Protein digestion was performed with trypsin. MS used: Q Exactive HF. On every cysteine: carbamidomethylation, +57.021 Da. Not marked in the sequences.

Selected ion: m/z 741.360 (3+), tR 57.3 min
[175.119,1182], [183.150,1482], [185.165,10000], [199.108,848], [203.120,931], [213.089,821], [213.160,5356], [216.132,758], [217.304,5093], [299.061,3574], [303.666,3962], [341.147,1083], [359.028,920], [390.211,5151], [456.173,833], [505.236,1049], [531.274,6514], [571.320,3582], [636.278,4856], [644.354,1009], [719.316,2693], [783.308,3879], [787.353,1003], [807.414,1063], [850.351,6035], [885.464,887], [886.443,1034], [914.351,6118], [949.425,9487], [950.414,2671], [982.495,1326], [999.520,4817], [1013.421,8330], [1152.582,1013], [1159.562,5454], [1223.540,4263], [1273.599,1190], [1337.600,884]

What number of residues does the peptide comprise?
Residue count: 20.

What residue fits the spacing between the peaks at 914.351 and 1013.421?
Taking the difference yields 99.070, in agreement with valine (V), residue mass 99.068.

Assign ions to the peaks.
- y1, 175.119
- a2, 185.165
- b2, 213.160
- y4, 390.211
- y5, 505.236
- y6, 636.278
- y7-CH4SO, 719.316
- y7, 783.308
- y8-CH4SO, 850.351
- b8, 885.464
- y8, 914.351
- y9-CH4SO, 949.425
- b9-NH3, 982.495
- b9, 999.520
- y9, 1013.421
- y11-CH4SO, 1159.562
- y11, 1223.540
- y12-CH4SO, 1273.599
- y12, 1337.600

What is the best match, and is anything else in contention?
LVETQDAKNPIVMM(ox)MDSGAR [95%]